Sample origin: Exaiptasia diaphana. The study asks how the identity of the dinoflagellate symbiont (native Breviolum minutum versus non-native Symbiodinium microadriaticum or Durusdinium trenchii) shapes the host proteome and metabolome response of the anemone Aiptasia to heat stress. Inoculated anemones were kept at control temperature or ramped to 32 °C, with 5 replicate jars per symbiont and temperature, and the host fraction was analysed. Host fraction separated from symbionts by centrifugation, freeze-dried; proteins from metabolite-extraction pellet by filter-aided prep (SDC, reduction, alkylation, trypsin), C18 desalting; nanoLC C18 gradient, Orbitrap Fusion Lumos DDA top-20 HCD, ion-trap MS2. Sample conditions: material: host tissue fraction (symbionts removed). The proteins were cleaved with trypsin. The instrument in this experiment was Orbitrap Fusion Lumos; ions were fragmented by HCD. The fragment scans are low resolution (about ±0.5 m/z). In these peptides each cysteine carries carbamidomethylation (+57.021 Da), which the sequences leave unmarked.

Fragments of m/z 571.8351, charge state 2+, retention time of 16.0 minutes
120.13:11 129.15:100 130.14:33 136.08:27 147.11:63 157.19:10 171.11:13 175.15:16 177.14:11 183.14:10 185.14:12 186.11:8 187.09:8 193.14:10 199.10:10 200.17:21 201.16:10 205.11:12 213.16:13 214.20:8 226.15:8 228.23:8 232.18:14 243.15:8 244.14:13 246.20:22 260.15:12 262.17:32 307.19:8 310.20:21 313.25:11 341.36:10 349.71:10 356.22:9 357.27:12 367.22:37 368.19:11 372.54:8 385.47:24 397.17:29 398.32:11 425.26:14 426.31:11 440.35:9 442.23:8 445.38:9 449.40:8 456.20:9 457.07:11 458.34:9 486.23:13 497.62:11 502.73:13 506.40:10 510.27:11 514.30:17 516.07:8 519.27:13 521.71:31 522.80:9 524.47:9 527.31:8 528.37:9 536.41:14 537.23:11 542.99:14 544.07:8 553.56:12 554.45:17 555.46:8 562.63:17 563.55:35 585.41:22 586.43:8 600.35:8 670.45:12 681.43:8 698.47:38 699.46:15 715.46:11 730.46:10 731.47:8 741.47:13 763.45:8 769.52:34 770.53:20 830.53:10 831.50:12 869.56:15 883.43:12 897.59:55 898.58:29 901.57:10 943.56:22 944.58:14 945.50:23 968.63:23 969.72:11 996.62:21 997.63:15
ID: RGVGSGALAQVK (99%)
PTMs: none
Chemical formula: C48H87N17O15
Precursor error: -1.0 ppm
Matched intensity: 35%
Backbone bonds with an ion: 8 of 11
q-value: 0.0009
Taxon: Exaiptasia diaphana
Measured neutral mass: 1141.656 Da
Order taken from the database: R1-G2, G4-G6
Annotation: 147.11 y(1), 246.20 y(2), 445.38 y(4), 830.53 y(9), 214.20 b(2), 313.25 b(3), 514.30 b(6), 585.41 b(7), 698.47 b(8), 769.52 b(9), 897.59 b(10), 449.40 b(10)(2+), 996.62 b(11), 228.23 y(2)-18, 357.27 y(3)-17, 681.43 b(8)-17, 129.15 a(1), 968.63 y(11)-18 or a(11), 586.43 b(7) 13C, 699.46 b(8) 13C, 770.53 b(9) 13C, 898.58 b(10) 13C, 997.63 b(11) 13C